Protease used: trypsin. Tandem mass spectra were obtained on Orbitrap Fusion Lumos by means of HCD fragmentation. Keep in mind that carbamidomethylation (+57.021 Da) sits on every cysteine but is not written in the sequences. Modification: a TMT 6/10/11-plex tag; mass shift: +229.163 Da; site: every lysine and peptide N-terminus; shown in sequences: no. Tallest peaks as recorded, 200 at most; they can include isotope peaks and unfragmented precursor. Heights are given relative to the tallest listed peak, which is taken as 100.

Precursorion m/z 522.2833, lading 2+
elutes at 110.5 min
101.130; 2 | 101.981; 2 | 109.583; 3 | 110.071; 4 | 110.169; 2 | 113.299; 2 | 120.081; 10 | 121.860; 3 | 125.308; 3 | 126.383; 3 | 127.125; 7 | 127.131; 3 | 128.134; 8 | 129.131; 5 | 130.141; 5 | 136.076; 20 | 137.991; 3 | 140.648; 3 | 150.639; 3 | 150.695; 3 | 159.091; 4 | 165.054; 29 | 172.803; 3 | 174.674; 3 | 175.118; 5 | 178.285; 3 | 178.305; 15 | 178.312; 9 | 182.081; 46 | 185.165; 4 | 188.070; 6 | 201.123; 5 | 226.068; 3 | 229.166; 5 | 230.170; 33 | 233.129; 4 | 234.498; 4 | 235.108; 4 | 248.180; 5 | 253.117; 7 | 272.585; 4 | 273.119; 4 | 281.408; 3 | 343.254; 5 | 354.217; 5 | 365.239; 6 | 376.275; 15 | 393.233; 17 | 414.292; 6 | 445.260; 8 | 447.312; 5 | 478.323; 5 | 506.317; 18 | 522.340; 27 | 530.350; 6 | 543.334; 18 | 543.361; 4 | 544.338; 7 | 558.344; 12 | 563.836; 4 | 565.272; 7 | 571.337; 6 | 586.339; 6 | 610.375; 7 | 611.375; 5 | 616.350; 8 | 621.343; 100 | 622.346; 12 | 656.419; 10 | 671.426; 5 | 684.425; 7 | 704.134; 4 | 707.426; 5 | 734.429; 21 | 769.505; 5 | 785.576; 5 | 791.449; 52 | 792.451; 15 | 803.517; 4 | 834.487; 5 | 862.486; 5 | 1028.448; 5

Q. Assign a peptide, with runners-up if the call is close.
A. YLDLGAY (prob. 0.99)

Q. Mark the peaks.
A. 127.125 = reporter; 127.131 = reporter; 128.134 = reporter; 129.131 = reporter; 130.141 = reporter; 136.076 = immonium Y; 182.081 = y1; 230.170 = cleaved tag; 235.108 = y2-H2O; 253.117 = y2; 365.239 = a1; 393.233 = b1; 478.323 = a2; 506.317 = b2; 621.343 = b3; 622.346 = b3 M+1; 734.429 = b4; 791.449 = b5; 792.451 = b5 M+1; 834.487 = a6; 862.486 = b6

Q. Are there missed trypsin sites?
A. The peptide contains none.